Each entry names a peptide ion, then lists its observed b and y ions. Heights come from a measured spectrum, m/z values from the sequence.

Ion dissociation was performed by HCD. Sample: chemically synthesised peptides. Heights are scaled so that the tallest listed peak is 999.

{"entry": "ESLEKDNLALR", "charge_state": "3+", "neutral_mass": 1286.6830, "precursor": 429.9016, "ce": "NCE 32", "mz": [175.119, 217.082, 288.203, 359.240, 415.248, 472.324, 479.769, 536.311, 557.293, 579.828, 586.367, 587.304, 701.394, 829.489], "intensity": [563, 76, 474, 999, 281, 119, 134, 180, 66, 111, 69, 107, 226, 71], "assignment": ["y1", "b2", "y2", "y3", "y7++", "y4", "y8++", "y9++", "b10++", "y10++", "y5", "b5", "y6", "y7"]}

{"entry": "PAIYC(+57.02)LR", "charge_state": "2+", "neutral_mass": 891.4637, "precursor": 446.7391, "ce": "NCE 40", "mz": [169.097, 175.119, 282.181, 288.203, 448.234, 611.297, 724.381, 795.418], "intensity": [999, 976, 132, 316, 224, 628, 590, 850], "assignment": ["b2", "y1", "b3", "y2", "y3", "y4", "y5", "y6"]}

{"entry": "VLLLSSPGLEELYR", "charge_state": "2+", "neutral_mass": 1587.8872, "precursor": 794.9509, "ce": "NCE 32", "mz": [175.119, 213.160, 326.244, 338.182, 439.328, 451.266, 488.759, 526.360, 532.275, 580.309, 613.392, 632.333, 688.875, 709.352, 822.436, 879.457, 976.510, 1063.542, 1150.574, 1263.658, 1376.742], "intensity": [75, 812, 550, 46, 53, 51, 161, 20, 31, 65, 13, 8, 11, 67, 36, 115, 999, 386, 990, 416, 192], "assignment": ["y1", "b2", "b3", "y2", "b4", "y3", "y8++", "b5", "y9++", "y4", "b6", "y11++", "y12++", "y5", "y6", "y7", "y8", "y9", "y10", "y11", "y12"]}

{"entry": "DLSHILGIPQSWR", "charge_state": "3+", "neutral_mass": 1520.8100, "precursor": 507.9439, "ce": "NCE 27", "mz": [175.119, 229.118, 288.648, 337.174, 361.198, 368.703, 393.716, 425.245, 448.230, 453.209, 566.293, 576.289, 647.357, 673.342, 674.356, 679.377, 736.399, 786.426, 843.447, 849.483, 956.531], "intensity": [14, 8, 2, 999, 13, 14, 6, 4, 143, 60, 84, 135, 7, 529, 176, 53, 480, 3, 13, 202, 3], "assignment": ["y1", "b2", "y4++", "y5++", "y2", "b7++", "y6++", "b8++", "y3", "b4", "b5", "y4", "y11++", "y5", "b12++", "b6", "b7", "y6", "y7", "b8", "y8"]}

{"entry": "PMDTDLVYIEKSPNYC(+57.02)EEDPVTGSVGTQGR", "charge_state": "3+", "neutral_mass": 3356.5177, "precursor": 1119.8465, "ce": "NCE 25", "mz": [175.119, 229.101, 232.140, 344.127, 360.199, 445.175, 518.268, 529.783, 560.202, 617.337, 673.286, 704.369, 761.390, 772.355, 862.438, 883.919, 935.418, 961.506, 983.434, 1026.950, 1048.502, 1058.559, 1090.997, 1092.977, 1150.490, 1155.519, 1173.586, 1177.545, 1212.061, 1248.551, 1293.593, 1302.628, 1305.640, 1343.127, 1392.672, 1431.671, 1457.182, 1565.219, 1591.702, 1630.740, 1754.765], "intensity": [31, 111, 38, 228, 45, 139, 190, 135, 308, 109, 302, 66, 303, 301, 441, 45, 169, 72, 109, 40, 99, 999, 129, 54, 234, 236, 233, 76, 157, 53, 370, 110, 57, 149, 113, 90, 66, 89, 80, 47, 48], "assignment": ["y1", "b2", "y2", "b3", "y3", "b4", "y5", "y11++", "b5", "y6", "b6", "y7", "y8", "b7", "y9", "b15++", "b8", "y10", "y18++", "y19++", "b9", "y11", "y20++", "b18++", "b19++", "y21++", "y12", "b10", "y22++", "b21++", "y23++", "y13", "b11", "y24++", "b12", "y14", "y26++", "y28++", "y15", "y29++", "y16"]}

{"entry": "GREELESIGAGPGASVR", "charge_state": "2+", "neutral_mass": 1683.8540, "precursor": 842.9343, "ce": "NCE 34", "mz": [175.119, 214.130, 274.187, 343.172, 361.219, 432.257, 472.215, 550.273, 585.299, 586.331, 627.310, 643.352, 714.342, 736.373, 771.411, 801.374, 814.424, 884.495, 914.458, 971.527, 1042.516, 1099.538, 1100.569, 1213.654, 1253.612, 1324.649, 1342.696, 1411.681, 1471.739, 1510.750], "intensity": [778, 214, 74, 112, 83, 43, 317, 62, 83, 211, 42, 370, 444, 30, 983, 158, 80, 307, 234, 999, 290, 469, 603, 475, 113, 162, 234, 139, 342, 142], "assignment": ["y1", "b2", "y2", "b3", "y3", "y4", "b4", "b11++", "b5", "y6", "b13++", "y7", "b6", "y15++", "y9", "b7", "y16++", "y10", "b8", "y11", "b10", "b11", "y12", "y13", "b13", "b14", "y14", "b15", "y15", "b16"]}

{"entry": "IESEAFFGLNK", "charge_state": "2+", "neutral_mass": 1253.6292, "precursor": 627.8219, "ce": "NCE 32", "mz": [147.113, 243.134, 261.156, 330.166, 363.203, 374.240, 431.261, 459.209, 506.759, 530.246, 571.280, 578.330, 677.314, 725.398, 796.435, 881.404, 925.478, 994.488, 1012.510, 1141.552], "intensity": [40, 799, 229, 91, 8, 84, 373, 17, 2, 13, 2, 381, 4, 315, 368, 11, 127, 42, 999, 273], "assignment": ["y1", "b2", "y2", "b3", "y6++", "y3", "y4", "b4", "y9++", "b5", "y10++", "y5", "b6", "y6", "y7", "b8", "y8", "b9", "y9", "y10"]}

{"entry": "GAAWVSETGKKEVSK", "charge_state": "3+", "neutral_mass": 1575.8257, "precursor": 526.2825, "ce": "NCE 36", "mz": [129.066, 147.113, 200.103, 234.145, 333.213, 386.182, 388.237, 438.761, 462.256, 485.251, 503.282, 546.798, 590.351, 596.333, 689.372, 715.867, 718.446, 724.891, 775.467, 876.515, 1005.557, 1092.589, 1191.658], "intensity": [594, 180, 172, 319, 108, 77, 30, 202, 78, 21, 124, 973, 142, 999, 247, 23, 46, 144, 192, 241, 88, 432, 115], "assignment": ["b2", "y1", "b3", "y2", "y3", "b4", "y7++", "y8++", "y4", "b5", "y9++", "y10++", "y5", "y11++", "y12++", "b14++", "y6", "y13++", "y7", "y8", "y9", "y10", "y11"]}